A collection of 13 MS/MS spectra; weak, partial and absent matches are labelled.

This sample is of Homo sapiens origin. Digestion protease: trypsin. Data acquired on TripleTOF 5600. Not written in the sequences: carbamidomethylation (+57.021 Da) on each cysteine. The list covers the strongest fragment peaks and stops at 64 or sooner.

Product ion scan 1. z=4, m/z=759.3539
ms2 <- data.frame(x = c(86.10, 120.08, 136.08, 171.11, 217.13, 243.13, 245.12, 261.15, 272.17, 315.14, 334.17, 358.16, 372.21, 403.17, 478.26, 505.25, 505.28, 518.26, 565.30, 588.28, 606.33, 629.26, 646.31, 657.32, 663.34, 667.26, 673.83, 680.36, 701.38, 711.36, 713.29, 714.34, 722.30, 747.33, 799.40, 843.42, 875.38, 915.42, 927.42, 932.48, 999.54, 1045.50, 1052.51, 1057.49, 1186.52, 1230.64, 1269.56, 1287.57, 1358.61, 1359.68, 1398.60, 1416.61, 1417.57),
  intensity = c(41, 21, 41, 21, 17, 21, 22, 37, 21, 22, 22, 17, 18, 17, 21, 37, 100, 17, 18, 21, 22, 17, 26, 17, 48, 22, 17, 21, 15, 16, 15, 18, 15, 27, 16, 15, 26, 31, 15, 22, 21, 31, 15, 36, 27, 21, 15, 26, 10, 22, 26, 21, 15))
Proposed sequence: GLNPLNAYSDLAEFLETECYQTPFNK - 0.90
Elemental formula: C136H200N32O45S
Matched intensity: 42%
Assignments: y_2 at 261.15 | y_4 at 505.28 | y_5 at 606.33 | y_8 at 1057.49 | y_9 at 1186.52 | y_10 at 1287.57 | y_11 at 1416.61 | b_2 at 171.11 | b_8 at 843.42 | b_10 at 1045.50 | y_10-H2O at 1269.56 | y_11-H2O at 1398.60 | b_7-NH3 at 663.34 | int LE at 243.13 | immonium L/I at 86.10 | immonium Y at 136.08

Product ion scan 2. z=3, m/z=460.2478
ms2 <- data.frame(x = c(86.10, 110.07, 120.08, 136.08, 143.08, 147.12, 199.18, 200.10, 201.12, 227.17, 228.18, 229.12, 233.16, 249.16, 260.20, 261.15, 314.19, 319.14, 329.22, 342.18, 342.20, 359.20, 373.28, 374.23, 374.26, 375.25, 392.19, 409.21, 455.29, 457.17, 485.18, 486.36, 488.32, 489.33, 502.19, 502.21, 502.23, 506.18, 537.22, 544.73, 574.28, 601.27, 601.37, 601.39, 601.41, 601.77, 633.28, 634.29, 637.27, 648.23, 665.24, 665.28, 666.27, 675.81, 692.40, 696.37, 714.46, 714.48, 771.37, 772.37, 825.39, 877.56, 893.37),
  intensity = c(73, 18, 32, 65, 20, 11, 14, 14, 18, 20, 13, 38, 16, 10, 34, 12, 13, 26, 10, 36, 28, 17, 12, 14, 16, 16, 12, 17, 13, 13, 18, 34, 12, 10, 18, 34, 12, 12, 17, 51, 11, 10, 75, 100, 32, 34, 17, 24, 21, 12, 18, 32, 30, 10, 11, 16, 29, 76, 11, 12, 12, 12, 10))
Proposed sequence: AAAQCYIDLIIK - 0.99
Elemental formula: C62H103N15O18S
Matched intensity: 40%
Assignments: y_2 at 260.20 | y_3 at 373.28 | y_4 at 486.36 | y_5 at 601.39 | y_6 at 714.48 | b_2 at 143.08 | b_4 at 342.18 | b_5 at 502.21 | b_6 at 665.28 | b_8 at 893.37 | b_5-NH3 at 485.18 | b_6-NH3 at 648.23 | int IDL at 342.20 | int IDLI at 455.29 | immonium L/I at 86.10 | immonium Y at 136.08

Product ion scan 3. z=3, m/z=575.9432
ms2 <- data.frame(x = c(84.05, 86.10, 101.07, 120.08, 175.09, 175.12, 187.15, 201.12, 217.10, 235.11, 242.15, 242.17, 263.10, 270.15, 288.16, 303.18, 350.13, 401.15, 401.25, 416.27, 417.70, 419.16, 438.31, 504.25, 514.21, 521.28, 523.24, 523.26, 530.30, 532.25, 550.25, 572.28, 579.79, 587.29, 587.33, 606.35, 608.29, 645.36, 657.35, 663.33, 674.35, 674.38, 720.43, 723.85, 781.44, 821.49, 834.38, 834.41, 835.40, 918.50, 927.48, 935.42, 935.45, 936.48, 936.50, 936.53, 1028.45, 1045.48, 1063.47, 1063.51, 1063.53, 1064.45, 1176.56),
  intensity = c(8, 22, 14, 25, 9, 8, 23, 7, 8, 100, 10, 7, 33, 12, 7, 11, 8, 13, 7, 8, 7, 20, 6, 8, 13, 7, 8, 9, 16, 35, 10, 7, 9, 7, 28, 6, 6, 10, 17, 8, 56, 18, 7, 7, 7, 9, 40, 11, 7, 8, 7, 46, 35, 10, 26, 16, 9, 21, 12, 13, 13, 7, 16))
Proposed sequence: DFSSIIQTCSGNIQR - 0.99
Elemental formula: C71H116N22O26S
Matched intensity: 54%
Assignments: y_1 at 175.12 | y_2 at 303.18 | y_3 at 416.27 | y_4 at 530.30 | y_5 at 587.33 | y_6 at 674.35 | y_7 at 834.38 | y_7++ at 417.70 | y_8 at 935.45 | y_9 at 1063.51 | y_9++ at 532.25 | y_10 at 1176.56 | b_2 at 263.10 | b_3 at 350.13 | b_5 at 550.25 | b_6 at 663.33 | y_9-H2O at 1045.48 | y_9-H2O++ at 523.24 | y_10-H2O++ at 579.79 | y_13-NH3++ at 723.85 | b_4-H2O at 419.16 | a_2 at 235.11 | int SI at 201.12 | int IQ at 242.15 | immonium Q at 101.07

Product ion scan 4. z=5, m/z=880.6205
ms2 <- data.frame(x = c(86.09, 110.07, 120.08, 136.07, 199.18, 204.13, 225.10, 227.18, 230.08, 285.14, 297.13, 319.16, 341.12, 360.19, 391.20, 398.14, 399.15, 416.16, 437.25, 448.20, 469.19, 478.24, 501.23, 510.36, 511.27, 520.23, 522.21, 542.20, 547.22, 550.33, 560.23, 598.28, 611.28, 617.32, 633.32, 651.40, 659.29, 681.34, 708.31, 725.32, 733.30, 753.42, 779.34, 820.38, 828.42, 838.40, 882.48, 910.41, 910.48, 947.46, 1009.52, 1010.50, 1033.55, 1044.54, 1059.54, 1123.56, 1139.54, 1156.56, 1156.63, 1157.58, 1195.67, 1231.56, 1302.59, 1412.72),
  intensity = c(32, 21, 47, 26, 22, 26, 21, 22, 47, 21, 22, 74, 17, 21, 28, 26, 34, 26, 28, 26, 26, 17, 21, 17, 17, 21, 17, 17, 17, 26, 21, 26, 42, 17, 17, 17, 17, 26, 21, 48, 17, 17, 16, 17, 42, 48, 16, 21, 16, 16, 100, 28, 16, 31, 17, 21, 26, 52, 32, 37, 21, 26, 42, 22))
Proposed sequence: DNVPFHSLVFPCSALGAEDNYTLVSHLIATEYLNYEDGK - 0.90
Elemental formula: C198H292N48O64S
Matched intensity: 39%
Assignments: y_3 at 319.16 | y_4 at 448.20 | y_5 at 611.28 | y_6 at 725.32 | y_7 at 838.40 | y_8++ at 501.23 | y_10 at 1231.56 | y_11 at 1302.59 | y_18++ at 1033.55 | b_2 at 230.08 | b_9 at 1009.52 | b_10 at 1156.56 | y_5-H2O++ at 297.13 | y_7-H2O at 820.38 | b_7-H2O at 779.34 | b_10-NH3 at 1139.54 | int YLN at 391.20 | int PCSA at 416.16

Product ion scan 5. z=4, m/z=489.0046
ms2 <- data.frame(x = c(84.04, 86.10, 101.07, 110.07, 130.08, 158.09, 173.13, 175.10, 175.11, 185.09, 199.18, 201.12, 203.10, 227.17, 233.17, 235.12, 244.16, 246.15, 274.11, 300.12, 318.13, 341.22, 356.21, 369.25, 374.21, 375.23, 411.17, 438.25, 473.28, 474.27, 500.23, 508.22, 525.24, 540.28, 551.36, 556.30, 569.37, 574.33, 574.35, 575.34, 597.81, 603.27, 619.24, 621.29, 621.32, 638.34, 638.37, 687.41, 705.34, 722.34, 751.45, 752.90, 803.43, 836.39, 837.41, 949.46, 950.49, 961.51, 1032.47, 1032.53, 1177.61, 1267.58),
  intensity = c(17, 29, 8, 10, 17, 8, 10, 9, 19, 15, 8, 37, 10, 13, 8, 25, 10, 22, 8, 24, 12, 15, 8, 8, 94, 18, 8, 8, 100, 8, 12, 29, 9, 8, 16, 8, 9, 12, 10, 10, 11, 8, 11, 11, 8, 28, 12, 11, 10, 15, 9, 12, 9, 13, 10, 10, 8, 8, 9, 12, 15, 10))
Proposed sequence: TTDLSIQPHSADLTVQAR - 0.90
Elemental formula: C82H137N25O30
Matched intensity: 51%
Assignments: y_2 at 246.15 | y_3 at 374.21 | y_4 at 473.28 | y_5 at 574.33 | y_6 at 687.41 | y_11++ at 597.81 | b_2 at 203.10 | b_3 at 318.13 | y_10-H2O++ at 540.28 | y_14-H2O++ at 752.90 | b_2-H2O at 185.09 | b_3-H2O at 300.12 | b_5-H2O at 500.23 | int LS-CO at 173.13 | int LS at 201.12 | int PH at 235.12 | int PHSADL at 621.29 | immonium Q-NH3 at 84.04 | immonium L/I at 86.10 | immonium Q at 101.07 | immonium H at 110.07

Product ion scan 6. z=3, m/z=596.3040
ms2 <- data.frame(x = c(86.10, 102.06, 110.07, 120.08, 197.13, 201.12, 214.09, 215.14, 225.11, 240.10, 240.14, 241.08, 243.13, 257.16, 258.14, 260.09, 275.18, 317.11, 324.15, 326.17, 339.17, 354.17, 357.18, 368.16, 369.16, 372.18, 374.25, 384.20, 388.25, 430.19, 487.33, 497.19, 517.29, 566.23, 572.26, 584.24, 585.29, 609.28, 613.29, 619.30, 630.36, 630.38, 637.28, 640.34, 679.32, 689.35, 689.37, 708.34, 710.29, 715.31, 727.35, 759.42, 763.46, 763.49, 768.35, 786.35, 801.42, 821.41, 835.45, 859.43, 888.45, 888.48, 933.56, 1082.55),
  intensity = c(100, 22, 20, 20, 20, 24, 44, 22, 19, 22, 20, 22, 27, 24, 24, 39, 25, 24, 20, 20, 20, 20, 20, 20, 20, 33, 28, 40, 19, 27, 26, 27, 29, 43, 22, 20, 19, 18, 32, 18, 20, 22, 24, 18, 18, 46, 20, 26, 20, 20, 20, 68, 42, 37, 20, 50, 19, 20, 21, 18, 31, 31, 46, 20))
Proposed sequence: EQQESLALEELELQK - 0.90
Elemental formula: C76H127N19O30
Matched intensity: 21%
Assignments: y_3 at 388.25 | y_4 at 517.29 | y_5 at 630.38 | y_6 at 759.42 | y_7 at 888.48 | b_6 at 715.31 | b_7 at 786.35 | y_2-NH3 at 258.14 | b_2-H2O at 240.10 | b_2-NH3 at 241.08 | b_4-H2O at 497.19 | b_5-H2O at 584.24 | b_7-H2O at 768.35

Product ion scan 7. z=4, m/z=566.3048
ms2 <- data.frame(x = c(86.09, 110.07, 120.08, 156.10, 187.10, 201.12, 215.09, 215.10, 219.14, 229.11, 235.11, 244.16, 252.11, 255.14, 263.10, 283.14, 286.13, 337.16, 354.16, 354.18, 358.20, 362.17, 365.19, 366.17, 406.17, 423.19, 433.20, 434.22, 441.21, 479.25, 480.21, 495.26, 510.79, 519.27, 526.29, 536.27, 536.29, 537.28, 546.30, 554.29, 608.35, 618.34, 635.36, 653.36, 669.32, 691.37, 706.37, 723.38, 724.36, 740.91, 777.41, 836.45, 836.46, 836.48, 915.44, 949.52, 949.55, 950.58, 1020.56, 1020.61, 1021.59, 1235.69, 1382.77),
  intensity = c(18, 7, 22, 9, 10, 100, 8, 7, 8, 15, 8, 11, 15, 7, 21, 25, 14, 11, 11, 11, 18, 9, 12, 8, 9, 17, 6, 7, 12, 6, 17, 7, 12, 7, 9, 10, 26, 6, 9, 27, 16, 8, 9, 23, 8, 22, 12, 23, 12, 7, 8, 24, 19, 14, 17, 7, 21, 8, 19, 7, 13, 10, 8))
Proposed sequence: DIPGQASLVFDVALLDLHNPK - 0.99
Elemental formula: C103H164N26O31
Matched intensity: 39%
Assignments: y_2 at 244.16 | y_3 at 358.20 | y_4 at 495.26 | y_5 at 608.35 | y_6 at 723.38 | y_7 at 836.46 | y_8 at 949.55 | y_9 at 1020.56 | y_9++ at 510.79 | y_12++ at 691.37 | y_13++ at 740.91 | b_2 at 229.11 | b_7 at 669.32 | b_4-H2O at 365.19 | a_2 at 201.12 | immonium H at 110.07 | immonium F at 120.08

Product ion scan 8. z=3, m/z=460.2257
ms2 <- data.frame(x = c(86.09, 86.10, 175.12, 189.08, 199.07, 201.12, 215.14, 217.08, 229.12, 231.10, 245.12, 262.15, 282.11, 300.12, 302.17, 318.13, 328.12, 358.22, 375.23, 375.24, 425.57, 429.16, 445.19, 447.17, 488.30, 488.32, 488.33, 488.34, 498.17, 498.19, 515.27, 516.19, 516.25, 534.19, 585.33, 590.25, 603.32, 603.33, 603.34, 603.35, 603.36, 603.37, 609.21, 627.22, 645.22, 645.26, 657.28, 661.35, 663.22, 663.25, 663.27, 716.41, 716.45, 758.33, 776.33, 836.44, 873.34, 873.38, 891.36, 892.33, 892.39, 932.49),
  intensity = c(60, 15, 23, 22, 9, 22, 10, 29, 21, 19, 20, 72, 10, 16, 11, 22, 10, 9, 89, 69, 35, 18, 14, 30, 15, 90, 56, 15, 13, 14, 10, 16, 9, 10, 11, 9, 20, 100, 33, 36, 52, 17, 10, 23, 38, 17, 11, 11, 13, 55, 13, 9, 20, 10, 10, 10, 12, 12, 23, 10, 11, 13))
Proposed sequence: TDTESELDLISR - 0.99
Elemental formula: C56H95N15O25
Matched intensity: 46%
Assignments: y_1 at 175.12 | y_2 at 262.15 | y_3 at 375.24 | y_4 at 488.32 | y_5 at 603.35 | y_8 at 932.49 | b_2 at 217.08 | b_3 at 318.13 | b_4 at 447.17 | b_6 at 663.25 | b_7 at 776.33 | b_8 at 891.36 | y_2-NH3 at 245.12 | y_5-H2O at 585.33 | b_3-H2O at 300.12 | b_4-H2O at 429.16 | b_5-H2O at 516.19 | b_7-H2O at 758.33 | b_8-H2O at 873.34 | a_2 at 189.08 | int LD at 229.12 | int SELD at 445.19 | immonium L/I at 86.09

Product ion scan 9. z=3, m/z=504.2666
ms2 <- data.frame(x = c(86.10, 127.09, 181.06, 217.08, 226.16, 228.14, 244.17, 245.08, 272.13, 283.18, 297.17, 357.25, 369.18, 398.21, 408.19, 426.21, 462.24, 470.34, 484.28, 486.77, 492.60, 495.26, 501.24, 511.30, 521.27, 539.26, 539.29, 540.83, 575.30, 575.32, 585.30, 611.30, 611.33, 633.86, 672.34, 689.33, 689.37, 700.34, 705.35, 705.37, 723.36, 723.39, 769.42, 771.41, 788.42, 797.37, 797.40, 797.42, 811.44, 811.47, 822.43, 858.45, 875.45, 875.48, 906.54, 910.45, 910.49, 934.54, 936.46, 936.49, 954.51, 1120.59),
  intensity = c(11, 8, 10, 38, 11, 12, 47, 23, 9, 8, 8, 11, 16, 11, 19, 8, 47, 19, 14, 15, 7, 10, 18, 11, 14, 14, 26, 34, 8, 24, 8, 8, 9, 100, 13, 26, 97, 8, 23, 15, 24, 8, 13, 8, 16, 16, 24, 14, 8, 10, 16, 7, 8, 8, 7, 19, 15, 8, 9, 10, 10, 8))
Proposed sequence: GPGVDLPSVNLSMPK - 0.99
Elemental formula: C66H111N17O21S
Matched intensity: 45%
Assignments: y_2 at 244.17 | y_4 at 462.24 | y_5 at 575.32 | y_6 at 689.37 | y_8 at 875.48 | y_9++ at 486.77 | b_5 at 426.21 | b_6 at 539.29 | b_8 at 723.36 | b_9 at 822.43 | b_10 at 936.49 | y_2-H2O at 226.16 | y_6-NH3 at 672.34 | y_7-NH3 at 771.41 | y_8-NH3 at 858.45 | y_9-H2O at 954.51 | b_5-H2O at 408.19 | b_6-H2O at 521.27 | b_8-H2O at 705.35 | a_2 at 127.09 | a_5 at 398.21 | int NL at 228.14 | int PGVD at 369.18 | immonium L/I at 86.10

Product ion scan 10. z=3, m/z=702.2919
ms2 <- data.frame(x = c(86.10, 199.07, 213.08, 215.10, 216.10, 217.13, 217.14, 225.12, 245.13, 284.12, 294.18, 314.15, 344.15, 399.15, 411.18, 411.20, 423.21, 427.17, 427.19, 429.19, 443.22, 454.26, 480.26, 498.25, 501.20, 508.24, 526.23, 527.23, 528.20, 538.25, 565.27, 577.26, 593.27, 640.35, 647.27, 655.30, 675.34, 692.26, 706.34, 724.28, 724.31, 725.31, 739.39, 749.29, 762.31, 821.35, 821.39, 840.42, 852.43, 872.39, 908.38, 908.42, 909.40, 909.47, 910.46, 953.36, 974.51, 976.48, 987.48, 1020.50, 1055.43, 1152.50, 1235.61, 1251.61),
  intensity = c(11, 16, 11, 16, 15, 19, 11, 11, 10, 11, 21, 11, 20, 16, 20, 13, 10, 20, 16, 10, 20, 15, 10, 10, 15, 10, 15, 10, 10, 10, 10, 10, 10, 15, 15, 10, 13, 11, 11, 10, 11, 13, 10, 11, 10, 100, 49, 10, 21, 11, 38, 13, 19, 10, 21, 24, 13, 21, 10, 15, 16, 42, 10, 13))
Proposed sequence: SQGYDWSEPFSPGEDEFK - 0.90
Elemental formula: C95H125N21O34
Matched intensity: 32%
Assignments: y_2 at 294.18 | y_3 at 423.21 | y_4 at 538.25 | y_6 at 724.31 | y_7 at 821.35 | y_7++ at 411.18 | y_10 at 1152.50 | b_2 at 216.10 | b_8 at 953.36 | y_15-NH3++ at 908.38 | b_2-NH3 at 199.07 | int PGE at 284.12 | int PGED at 399.15

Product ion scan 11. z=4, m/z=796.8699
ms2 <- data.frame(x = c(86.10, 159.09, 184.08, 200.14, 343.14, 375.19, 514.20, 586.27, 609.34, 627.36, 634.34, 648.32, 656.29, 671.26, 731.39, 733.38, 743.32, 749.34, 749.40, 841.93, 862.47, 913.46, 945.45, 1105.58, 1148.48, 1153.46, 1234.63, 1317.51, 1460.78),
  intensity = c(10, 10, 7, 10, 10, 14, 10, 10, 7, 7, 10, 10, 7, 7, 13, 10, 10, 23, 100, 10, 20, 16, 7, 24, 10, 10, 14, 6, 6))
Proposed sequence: NSSGWWFCQVLSGAPSWEGWIPSNYLR - 0.60
Assignments: y_6 at 749.40 | y_6++ at 375.19 | y_7 at 862.47 | y_9 at 1105.58 | y_10 at 1234.63 | b_9 at 1153.46 | y_5-H2O at 634.34 | y_6-H2O at 731.39 | b_5-H2O at 514.20 | immonium L/I at 86.10

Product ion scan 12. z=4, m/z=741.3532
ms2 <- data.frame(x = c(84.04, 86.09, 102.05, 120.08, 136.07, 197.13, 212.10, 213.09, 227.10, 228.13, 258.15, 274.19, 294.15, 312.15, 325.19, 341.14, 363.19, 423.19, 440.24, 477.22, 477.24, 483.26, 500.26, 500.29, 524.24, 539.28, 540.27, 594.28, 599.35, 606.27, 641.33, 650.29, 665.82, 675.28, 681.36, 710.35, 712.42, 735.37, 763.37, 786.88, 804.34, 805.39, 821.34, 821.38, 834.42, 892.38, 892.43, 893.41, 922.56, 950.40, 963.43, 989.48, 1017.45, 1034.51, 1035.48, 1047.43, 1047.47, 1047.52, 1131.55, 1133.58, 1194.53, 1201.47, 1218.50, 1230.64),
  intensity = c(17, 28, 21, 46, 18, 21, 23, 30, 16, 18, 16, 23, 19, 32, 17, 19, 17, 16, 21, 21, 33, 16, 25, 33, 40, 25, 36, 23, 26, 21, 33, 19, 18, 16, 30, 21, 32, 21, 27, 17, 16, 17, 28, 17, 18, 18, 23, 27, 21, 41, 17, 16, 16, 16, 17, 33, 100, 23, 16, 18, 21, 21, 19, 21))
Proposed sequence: DPVQVAAPSDHGVGIEPVFPENTENSEK - 0.90
Elemental formula: C128H196N34O47
Matched intensity: 37%
Assignments: y_3 at 363.19 | y_5 at 606.27 | y_8 at 950.40 | y_9 at 1047.47 | y_9++ at 524.24 | y_10 at 1194.53 | b_2 at 213.09 | b_3 at 312.15 | b_5 at 539.28 | b_7 at 681.36 | b_14++ at 665.82 | b_16++ at 786.88 | y_7-NH3 at 804.34 | b_3-H2O at 294.15 | b_4-NH3 at 423.19 | b_10-NH3 at 963.43 | int PVQ at 325.19 | immonium L/I at 86.09 | immonium E at 102.05 | immonium F at 120.08

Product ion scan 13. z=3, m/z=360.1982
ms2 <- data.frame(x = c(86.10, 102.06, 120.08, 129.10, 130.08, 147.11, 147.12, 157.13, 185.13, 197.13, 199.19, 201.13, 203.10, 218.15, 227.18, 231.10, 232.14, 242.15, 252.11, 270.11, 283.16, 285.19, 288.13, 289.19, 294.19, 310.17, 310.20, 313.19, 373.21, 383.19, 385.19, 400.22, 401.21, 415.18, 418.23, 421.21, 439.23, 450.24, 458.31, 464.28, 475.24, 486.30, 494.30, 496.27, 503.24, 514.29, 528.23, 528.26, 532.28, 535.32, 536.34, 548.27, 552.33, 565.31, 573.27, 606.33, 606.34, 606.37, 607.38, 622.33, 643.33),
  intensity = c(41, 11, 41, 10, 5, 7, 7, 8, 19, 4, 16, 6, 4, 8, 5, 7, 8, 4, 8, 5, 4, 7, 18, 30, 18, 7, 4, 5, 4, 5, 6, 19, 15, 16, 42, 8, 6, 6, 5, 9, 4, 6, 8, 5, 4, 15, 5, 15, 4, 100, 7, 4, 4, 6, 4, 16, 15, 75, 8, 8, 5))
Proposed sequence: IITEGFEAAK - 0.99
Elemental formula: C49H79N11O16
Matched intensity: 39%
Assignments: y_1 at 147.11 | y_2 at 218.15 | y_3 at 289.19 | y_4 at 418.23 | y_5 at 565.31 | y_5++ at 283.16 | y_6 at 622.33 | b_2 at 227.18 | b_5 at 514.29 | y_1-H2O at 129.10 | y_2-NH3 at 201.13 | y_4-H2O at 400.22 | y_4-NH3 at 401.21 | y_5-NH3 at 548.27 | b_5-H2O at 496.27 | a_2 at 199.19 | a_5 at 486.30 | immonium L/I at 86.10 | immonium E at 102.06 | immonium F at 120.08